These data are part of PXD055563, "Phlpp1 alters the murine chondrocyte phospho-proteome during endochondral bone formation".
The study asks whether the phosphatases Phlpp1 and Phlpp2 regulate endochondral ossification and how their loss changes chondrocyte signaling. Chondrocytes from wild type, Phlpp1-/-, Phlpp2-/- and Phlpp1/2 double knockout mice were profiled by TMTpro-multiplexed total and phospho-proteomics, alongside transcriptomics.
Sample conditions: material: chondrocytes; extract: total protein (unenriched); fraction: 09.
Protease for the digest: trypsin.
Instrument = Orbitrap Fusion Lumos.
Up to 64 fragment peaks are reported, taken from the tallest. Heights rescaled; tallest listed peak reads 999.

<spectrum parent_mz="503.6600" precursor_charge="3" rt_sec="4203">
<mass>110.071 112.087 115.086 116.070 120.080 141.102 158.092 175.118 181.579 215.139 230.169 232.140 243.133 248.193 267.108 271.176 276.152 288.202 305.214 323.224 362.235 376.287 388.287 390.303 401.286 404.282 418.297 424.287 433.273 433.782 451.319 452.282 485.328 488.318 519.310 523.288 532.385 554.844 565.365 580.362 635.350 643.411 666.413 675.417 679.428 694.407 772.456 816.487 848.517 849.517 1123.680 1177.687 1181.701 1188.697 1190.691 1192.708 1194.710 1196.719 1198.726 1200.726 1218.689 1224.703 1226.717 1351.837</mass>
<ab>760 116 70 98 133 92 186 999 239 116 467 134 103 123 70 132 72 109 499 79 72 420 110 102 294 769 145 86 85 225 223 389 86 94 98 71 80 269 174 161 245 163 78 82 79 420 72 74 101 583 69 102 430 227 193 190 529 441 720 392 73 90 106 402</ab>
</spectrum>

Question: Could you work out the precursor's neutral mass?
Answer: 1507.958 Da, which is the difference m/z − 1.00728 multiplied by 3.

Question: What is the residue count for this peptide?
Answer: The peptide is 7 residues long.

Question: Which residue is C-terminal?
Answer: Residue: arginine (R).

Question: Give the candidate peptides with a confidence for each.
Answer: [TMTpro]-K[TMTpro]EIEILR [very likely, 90%]

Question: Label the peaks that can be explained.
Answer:
112.087: Imm-R-NH3
158.092: y1-NH3
175.118: y1
271.176: y2-NH3
288.202: y2
305.214: cleaved tag
401.286: y3
433.782: b2^2+
554.844: b4^2+
643.411: y5
772.456: y6

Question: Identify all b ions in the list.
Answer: b2 and b4.